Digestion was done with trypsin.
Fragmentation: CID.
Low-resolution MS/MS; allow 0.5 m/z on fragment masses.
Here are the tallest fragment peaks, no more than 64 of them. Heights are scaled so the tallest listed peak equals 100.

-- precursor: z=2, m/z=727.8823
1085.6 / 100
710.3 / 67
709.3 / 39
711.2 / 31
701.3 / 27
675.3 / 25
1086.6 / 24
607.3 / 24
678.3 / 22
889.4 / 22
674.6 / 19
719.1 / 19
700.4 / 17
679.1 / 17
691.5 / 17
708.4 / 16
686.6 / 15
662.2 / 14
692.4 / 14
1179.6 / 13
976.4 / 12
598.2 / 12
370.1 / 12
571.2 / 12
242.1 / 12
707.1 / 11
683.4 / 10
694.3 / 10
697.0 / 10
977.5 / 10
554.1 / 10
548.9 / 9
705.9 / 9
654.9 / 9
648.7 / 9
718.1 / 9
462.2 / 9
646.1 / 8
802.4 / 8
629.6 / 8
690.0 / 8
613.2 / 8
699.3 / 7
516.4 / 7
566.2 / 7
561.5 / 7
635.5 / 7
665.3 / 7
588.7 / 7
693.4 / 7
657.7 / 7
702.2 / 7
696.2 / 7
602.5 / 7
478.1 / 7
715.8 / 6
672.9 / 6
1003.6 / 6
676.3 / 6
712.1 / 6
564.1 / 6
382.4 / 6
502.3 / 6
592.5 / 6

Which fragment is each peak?
802.4 y7+, 889.4 y8+, 1085.6 y10+, 607.3 y11++, 242.1 b2+, 370.1 b3+, 566.2 b5+, 710.3 b7+, 1179.6 b11+, 613.2 y5-H2O+, 719.1 parent-H2O++, 711.2 b7+ iso1, 1086.6 y10+ iso1

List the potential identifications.
LQQPVSGNQQVEK
How sure: 0.99